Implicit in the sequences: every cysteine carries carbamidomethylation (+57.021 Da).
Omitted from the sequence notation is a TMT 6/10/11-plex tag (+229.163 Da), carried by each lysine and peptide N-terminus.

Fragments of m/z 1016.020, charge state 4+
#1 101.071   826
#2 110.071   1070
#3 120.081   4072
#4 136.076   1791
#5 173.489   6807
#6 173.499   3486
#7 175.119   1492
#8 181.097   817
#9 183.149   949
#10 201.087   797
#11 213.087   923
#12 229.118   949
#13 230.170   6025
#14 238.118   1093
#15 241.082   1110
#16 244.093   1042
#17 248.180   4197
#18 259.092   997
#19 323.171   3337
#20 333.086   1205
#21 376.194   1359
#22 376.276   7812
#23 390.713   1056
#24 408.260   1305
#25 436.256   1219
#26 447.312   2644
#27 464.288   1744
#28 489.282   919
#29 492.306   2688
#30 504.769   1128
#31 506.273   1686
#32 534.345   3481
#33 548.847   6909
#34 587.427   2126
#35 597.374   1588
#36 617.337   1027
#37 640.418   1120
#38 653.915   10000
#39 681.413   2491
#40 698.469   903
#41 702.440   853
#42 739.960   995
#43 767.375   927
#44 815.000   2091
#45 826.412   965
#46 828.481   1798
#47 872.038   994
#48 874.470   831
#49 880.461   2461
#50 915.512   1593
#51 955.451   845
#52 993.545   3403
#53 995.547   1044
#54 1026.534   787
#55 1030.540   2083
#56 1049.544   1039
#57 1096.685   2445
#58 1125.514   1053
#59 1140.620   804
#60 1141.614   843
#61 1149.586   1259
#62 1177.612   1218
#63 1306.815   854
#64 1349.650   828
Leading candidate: KPQNGIPLPPQIFNEEQYCGDFDSFFSAK [secure]
Mods: only the fixed ones
Calculated mass: 4060.0649 Da
Intensity explained: 59%
Bond coverage: 16 of 28
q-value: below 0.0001
Measured neutral mass: 4060.051 Da
Order not shown by the fragments: P2-G5, P10-Q11, I12-C19, G20-D21
Fragment matches:
376.276 y1
447.312 y2
534.345 y3
681.413 y4
828.481 y5
915.512 y6
1030.540 y7
1177.612 y8
1349.650 y10
587.427 b1
492.306 b5²⁺
1096.685 b6
548.847 b6²⁺
597.374 b7²⁺
1306.815 b8
653.915 b8²⁺
702.440 b9²⁺
815.000 b11²⁺
241.082 int EE-H2O
244.093 int NE
259.092 int EE
323.171 int PPQ
333.086 int CGD
436.256 int LPPQ
101.071 Imm-Q
120.081 Imm-F
136.076 Imm-Y
230.170 tag ion

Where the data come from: Taxonomy: Sus scrofa domesticus. Recorded for this sample: strain: Large White; material: myocardial tissue. Proteolytic enzyme: trypsin. Fragmentation: HCD; instrument: Orbitrap Fusion.